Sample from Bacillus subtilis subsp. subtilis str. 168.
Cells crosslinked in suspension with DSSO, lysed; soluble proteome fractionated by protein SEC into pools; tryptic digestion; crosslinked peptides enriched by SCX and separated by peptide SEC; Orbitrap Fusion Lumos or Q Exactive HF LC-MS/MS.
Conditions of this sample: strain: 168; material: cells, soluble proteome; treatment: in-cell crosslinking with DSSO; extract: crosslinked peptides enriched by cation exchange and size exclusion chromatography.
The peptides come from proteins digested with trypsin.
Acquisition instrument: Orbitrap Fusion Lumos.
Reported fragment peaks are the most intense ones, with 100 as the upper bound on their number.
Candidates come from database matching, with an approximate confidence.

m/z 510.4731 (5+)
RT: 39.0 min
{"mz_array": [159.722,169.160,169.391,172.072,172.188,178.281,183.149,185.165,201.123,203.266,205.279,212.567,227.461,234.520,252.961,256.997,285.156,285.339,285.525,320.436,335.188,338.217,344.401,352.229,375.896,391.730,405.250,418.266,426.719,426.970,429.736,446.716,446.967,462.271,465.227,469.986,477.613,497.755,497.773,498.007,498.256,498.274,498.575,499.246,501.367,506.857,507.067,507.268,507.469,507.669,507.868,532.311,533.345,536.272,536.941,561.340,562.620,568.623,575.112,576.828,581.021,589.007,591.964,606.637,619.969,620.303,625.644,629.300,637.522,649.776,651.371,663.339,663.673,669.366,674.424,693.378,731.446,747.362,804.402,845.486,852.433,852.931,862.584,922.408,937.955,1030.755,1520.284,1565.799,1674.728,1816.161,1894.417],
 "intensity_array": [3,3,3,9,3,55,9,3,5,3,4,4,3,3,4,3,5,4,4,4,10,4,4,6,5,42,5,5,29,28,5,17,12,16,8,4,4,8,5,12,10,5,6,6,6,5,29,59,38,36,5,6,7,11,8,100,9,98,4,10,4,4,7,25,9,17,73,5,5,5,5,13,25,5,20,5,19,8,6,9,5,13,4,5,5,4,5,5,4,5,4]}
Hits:
- KLYGVIGNPIGHSMSPDIHNASLK, 99%
Modified residues: none
Calculated monoisotopic mass: 2547.3268 Da
Precursor error: +0.9 ppm
Intensity explained: 61%
Backbone bonds with an ion: 13 of 23
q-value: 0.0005
Protein match: Shikimate dehydrogenase (NADP(+)) (aroE, P54374)
Measured neutral mass: 2547.329 Da
Order not shown by the fragments: K1-Y3, G11-S15, P16-D17, A21-K24
Annotated peaks:
ion	m/z
y4	418.266
y5	532.311
y6	669.366
y6^2	335.188
y7^2	391.730
y9^2	497.773
y14^2	747.362
y14^3	498.575
y15^3	536.272
y16^2	852.433
y16^3	568.623
y17^3	606.637
y18^2	937.955
y18^3	625.644
y19^3	663.339
b3	405.250
b4	462.271
b5	561.340
b6	674.424
b7	731.446
b8	845.486
y4-NH3^2	201.123
a5	533.345
prec-NH3^5	507.067
internal GN	172.072
internal IGN	285.156
y9^2+i	498.274
prec-NH3^5+i	507.268
prec-NH3^5+2i	507.469
prec-NH3^5+3i	507.669
y19^3+i	663.673